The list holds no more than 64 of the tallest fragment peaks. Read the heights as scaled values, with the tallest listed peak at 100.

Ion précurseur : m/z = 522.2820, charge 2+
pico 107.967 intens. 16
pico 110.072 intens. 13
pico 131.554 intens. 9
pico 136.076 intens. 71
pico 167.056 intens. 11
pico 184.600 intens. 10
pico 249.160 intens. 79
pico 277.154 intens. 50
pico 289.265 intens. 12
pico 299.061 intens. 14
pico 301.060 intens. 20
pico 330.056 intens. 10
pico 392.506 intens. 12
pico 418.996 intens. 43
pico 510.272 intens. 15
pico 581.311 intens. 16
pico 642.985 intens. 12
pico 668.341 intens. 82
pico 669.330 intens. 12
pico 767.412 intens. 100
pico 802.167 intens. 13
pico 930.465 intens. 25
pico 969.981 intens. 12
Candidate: IYVSANSGAR[+6.0201] (secure)
Precursor mass error: -0.8 ppm; Cleavages seen: 5 of 9; Protein match: Acetyl-CoA carboxylase 1 (ACACA, Q13085); Position in protein: 1714-1723; Protein's organism: Homo sapiens; Observed mass: 1042.549 Da; Stretches of unproven order: N6-R10
Fragment assignments: [(767.412, "y8"), (668.341, "y7"), (249.160, "a2"), (136.076, "immonium Y"), (277.154, "b2"), (930.465, "y9"), (581.311, "y6"), (510.272, "y5")]

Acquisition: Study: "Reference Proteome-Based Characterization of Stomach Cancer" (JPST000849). The sample is from Homo sapiens. Experimental condition: strain: SNU-1; material: cells; health: stomach cancer; fraction: fraction 7. Digestion: trypsin. Precursors were fragmented using HCD; instrument: Q Exactive.